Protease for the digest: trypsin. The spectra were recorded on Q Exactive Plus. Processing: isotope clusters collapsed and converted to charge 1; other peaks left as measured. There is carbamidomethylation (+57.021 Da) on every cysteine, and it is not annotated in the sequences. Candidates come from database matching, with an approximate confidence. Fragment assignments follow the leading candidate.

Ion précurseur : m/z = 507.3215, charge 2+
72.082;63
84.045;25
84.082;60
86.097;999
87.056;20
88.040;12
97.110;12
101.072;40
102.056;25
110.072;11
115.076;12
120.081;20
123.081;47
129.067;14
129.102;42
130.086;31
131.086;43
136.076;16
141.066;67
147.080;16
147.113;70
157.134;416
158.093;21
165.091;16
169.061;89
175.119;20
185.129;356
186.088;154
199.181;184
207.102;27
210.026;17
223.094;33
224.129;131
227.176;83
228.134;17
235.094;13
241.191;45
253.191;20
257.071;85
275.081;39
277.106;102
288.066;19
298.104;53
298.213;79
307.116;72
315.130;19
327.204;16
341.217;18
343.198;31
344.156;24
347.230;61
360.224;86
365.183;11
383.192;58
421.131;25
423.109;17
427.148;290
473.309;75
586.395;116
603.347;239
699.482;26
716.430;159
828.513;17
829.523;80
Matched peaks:
mz,ion
185.129,y1 +R(+10)
298.213,y2 +L
129.067,b2 +AG
343.198,b4 +TL
603.347,b6 +FI
716.430,b7 +I
829.523,b8 +L
101.072,a2
86.097,imm(L/I)
120.081,imm(F)
Suggested sequence: AGTLFIILR(+10)
Chance of being right: 40%
Neutral mass: 1012.628 Da